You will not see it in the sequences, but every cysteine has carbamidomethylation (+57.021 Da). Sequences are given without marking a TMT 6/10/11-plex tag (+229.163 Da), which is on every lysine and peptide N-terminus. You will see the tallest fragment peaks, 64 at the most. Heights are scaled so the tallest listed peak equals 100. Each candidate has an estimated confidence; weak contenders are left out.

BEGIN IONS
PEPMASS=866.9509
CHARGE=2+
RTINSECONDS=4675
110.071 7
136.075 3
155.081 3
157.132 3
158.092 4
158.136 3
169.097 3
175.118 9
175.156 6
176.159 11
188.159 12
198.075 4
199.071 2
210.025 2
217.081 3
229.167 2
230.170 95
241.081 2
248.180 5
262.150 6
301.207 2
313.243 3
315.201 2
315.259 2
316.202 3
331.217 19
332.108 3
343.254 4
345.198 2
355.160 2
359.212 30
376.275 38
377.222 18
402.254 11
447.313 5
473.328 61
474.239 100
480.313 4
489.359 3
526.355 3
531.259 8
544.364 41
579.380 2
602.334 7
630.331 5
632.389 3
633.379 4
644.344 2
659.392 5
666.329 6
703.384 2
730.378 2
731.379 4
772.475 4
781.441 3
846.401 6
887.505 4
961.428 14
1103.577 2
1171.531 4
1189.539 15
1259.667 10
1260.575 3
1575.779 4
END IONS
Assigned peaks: 376.275 y1 +K | 473.328 y2 +P | 544.364 y3 +A | 659.392 y4 +D | 772.475 y5 +L | 887.505 y6 +D | 1103.577 y8 +TD | 1259.667 y10 +GV | 359.212 b1 +E | 474.239 b2 +N(+0.98) | 531.259 b3 +G | 630.331 b4 +V | 731.379 b5 +T | 846.401 b6 +D | 961.428 b7 +D | 1189.539 b9 +LD | 1260.575 b10 +A | 526.355 y3-H2O | 1171.531 b9-H2O | 331.217 a1 | 602.334 a4 | 703.384 a5 | 169.097 int(AP) | 199.071 int(TD-H2O) | 217.081 int(TD) | 332.108 int(TDD) | 230.170 cleaved tag
Matches:
#1 EN(+0.98)GVTDDLDAPK (prob. 0.99)
Modifications: deamidation on N2; Molecular formula: C68[13C]8H123N15[15N]2O28; Error: -3.5 ppm; Backbone bonds with an ion: 11 of 11; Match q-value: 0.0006; Neutral mass: 1731.887 Da; Residues the ladder does not order: none

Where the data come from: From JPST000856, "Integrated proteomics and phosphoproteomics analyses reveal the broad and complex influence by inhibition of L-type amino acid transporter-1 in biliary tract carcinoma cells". Taxonomy: Homo sapiens. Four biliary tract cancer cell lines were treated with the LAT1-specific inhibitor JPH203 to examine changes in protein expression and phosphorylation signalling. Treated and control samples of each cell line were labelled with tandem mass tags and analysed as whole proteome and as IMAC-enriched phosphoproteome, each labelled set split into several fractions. Sample details: strain: KKU-213; material: biliary tract cancer cells; extract: whole proteome. The digesting enzyme was trypsin. Instrument | Q Exactive.